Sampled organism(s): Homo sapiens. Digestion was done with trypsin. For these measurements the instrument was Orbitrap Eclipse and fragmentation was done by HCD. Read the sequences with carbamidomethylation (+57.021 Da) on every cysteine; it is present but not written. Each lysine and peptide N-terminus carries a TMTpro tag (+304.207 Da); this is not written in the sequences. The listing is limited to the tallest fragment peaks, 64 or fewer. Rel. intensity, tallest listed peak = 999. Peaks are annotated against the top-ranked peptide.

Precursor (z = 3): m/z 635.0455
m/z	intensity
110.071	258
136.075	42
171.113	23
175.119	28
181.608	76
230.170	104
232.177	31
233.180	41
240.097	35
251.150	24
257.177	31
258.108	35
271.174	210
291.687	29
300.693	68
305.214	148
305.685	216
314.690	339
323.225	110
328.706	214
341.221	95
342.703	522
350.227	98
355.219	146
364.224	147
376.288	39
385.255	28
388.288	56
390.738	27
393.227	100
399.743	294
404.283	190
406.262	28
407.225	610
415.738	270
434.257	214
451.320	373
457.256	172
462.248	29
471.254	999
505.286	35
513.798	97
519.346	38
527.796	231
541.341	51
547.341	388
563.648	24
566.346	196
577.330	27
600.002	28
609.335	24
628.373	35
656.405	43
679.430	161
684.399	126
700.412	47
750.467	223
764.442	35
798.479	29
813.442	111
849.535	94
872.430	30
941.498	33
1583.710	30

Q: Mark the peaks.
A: y1 at 451.320, y2 at 566.346, y3 at 679.430, y4 at 750.467, y5 at 849.535, b1 at 434.257, b2 at 547.341, b3 at 684.399, b3(2+) at 342.703, b4 at 813.442, b4(2+) at 407.225, b5 at 941.498, b5(2+) at 471.254, b6(2+) at 527.796, b7(2+) at 577.330, b5-H2O(2+) at 462.248, a1 at 406.262, a2 at 519.346, a3 at 656.405, int. VA at 171.113, int. EQ-H2O at 240.097, int. LH at 251.150, int. EQ at 258.108, immonium H at 110.071, cleaved tag at 305.214

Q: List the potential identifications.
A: ELHEQLVALDK, 0.99

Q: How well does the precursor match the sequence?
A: Taking 635.0430 as the calculated m/z, the error equals +3.9 ppm.

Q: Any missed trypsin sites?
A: Zero.